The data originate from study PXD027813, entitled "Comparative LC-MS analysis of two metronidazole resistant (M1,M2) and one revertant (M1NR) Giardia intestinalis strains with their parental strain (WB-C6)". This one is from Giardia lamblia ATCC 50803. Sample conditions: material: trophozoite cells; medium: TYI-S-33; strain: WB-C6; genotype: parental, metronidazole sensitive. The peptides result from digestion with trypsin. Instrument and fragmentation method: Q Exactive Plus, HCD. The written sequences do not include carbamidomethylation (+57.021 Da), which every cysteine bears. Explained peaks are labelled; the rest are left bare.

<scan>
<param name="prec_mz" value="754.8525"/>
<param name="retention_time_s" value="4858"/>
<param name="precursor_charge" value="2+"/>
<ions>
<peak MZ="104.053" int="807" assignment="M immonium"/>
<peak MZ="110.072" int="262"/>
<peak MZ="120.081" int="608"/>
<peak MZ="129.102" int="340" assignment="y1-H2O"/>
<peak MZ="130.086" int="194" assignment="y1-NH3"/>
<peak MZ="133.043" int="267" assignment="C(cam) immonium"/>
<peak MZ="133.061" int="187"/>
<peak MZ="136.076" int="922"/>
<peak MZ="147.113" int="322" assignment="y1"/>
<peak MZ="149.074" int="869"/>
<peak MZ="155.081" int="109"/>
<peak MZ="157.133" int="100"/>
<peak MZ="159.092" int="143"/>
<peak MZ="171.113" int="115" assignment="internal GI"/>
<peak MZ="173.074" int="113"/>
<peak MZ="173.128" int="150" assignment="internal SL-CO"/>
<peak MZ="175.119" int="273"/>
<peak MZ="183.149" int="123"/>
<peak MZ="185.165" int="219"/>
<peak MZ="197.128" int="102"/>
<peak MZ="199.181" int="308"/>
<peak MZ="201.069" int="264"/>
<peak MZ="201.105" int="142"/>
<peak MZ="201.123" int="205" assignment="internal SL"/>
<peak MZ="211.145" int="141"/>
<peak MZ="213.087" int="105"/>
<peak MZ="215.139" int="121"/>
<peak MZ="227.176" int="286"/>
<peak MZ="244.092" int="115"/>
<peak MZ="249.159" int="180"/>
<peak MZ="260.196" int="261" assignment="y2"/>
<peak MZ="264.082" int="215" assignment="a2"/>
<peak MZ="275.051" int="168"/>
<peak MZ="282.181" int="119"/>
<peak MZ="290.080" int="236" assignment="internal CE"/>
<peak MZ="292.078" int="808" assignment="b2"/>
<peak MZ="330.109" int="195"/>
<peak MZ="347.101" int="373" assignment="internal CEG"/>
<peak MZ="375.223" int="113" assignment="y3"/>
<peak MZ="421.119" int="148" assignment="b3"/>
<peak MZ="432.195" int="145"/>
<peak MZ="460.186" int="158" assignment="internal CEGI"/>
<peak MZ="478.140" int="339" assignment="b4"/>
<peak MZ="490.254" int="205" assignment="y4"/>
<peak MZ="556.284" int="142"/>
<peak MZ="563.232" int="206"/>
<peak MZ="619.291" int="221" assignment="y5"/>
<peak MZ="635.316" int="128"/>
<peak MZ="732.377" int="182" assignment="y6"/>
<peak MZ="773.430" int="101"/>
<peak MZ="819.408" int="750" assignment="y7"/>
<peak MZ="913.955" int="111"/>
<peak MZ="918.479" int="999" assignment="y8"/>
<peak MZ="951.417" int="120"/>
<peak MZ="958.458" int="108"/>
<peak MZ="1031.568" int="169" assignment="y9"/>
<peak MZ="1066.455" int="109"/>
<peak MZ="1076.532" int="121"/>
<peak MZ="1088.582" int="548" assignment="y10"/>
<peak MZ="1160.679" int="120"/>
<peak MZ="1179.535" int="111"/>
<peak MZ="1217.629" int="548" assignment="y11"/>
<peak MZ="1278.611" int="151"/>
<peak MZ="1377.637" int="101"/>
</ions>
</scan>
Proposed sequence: MCEGIVSLEDDLK
Conf.: 99%
Modified residues: only the fixed ones
Monoisotopic mass: 1507.6898 Da
Share of listed intensity explained: 52%
Cleavages seen: 11 of 12
Protein: Uncharacterized protein (GL50803_0016954, A0A644F8Q4)
Protein positions: 1098-1110
Taxon: Giardia intestinalis
Stretches of unproven order: M1-C2